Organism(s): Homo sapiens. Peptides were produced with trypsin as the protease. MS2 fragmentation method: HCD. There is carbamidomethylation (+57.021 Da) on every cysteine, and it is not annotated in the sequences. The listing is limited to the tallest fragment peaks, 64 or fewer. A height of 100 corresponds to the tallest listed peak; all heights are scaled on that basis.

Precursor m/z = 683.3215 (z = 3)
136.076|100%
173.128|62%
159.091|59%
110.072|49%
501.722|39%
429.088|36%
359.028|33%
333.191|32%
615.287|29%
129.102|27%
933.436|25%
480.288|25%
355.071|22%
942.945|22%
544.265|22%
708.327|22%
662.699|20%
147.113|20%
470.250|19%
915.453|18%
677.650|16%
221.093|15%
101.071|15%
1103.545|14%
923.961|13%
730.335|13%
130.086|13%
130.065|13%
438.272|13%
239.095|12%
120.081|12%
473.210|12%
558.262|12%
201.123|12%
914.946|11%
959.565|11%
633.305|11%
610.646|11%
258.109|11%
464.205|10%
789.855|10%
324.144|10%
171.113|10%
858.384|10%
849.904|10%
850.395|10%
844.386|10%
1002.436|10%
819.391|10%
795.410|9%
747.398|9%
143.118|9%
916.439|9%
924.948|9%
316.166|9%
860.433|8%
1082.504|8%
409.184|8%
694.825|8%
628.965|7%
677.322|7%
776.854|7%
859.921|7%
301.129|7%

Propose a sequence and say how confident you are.
1. YGESRHSQGINWYHWK: secure

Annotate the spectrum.
- immonium Q, 101.071
- immonium H, 110.072
- y1-18, 129.102
- y1-17, 130.086
- immonium Y, 136.076
- internal-GI-28, 143.118
- y1, 147.113
- immonium W, 159.091
- internal-GI, 171.113
- b2, 221.093
- internal-NW, 301.129
- y2-17, 316.166
- internal-HW, 324.144
- y2, 333.191
- b7^2, 409.184
- b8-18^2, 464.205
- y3, 470.250
- b8^2, 473.210
- b9^2, 501.722
- b10^2, 558.262
- b11^2, 615.287
- y15^3, 628.965
- y4, 633.305
- prec-18^3, 677.322
- prec-17^3, 677.650
- b12^2, 708.327
- b13^2, 789.855
- y5, 819.391
- y13^2, 849.904
- b14^2, 858.384
- y6, 933.436
- y15^2, 942.945
- b9, 1002.436
- y8, 1103.545